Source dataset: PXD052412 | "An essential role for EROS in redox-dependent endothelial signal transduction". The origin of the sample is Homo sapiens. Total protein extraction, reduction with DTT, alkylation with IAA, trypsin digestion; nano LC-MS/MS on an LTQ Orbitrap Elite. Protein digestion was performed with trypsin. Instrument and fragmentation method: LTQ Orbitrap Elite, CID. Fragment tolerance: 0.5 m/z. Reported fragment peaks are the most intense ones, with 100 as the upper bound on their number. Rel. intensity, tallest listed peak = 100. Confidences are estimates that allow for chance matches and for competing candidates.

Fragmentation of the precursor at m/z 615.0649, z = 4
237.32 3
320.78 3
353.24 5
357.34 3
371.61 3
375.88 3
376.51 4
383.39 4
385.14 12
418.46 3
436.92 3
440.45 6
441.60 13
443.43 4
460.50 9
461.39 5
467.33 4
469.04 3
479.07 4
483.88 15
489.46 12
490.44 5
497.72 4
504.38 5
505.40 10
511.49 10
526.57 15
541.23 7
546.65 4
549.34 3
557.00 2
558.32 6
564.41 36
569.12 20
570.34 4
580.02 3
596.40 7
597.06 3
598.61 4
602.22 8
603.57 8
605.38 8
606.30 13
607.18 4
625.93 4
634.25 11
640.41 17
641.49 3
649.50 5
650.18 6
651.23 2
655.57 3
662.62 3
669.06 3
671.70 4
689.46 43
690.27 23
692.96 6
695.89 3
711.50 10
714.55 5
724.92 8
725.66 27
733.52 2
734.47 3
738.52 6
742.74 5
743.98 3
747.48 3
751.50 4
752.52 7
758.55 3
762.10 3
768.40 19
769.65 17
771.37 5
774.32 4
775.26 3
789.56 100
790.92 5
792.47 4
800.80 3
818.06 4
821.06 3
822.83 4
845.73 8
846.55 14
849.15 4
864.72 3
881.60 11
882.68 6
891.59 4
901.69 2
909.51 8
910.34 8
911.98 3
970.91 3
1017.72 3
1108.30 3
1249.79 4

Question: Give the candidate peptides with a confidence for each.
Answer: KLHEEEIQELQAQIQEQHVQ
Assignment confidence: near certain

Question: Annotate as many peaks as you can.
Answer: 383.39 (y3+); 385.14 (y6++); 441.60 (y7++); 483.88 (b12+++); 505.40 (y8++); 511.49 (y4+); 526.57 (b13+++); 564.41 (b14+++); 569.12 (b9++); 640.41 (y5+); 641.49 (y5+ M+1); 689.46 (b11++); 724.92 (b12++); 768.40 (y6+); 846.55 (y14++); 881.60 (y7+); 882.68 (y7+ M+1); 1249.79 (b10+)

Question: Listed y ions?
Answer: y3, y4, y5, y6, y7, y8 and y14.

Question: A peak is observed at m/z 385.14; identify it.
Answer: The ion observed at m/z 385.14 is y6++. It represents the last 6 residues (QEQHVQ), charge 2+.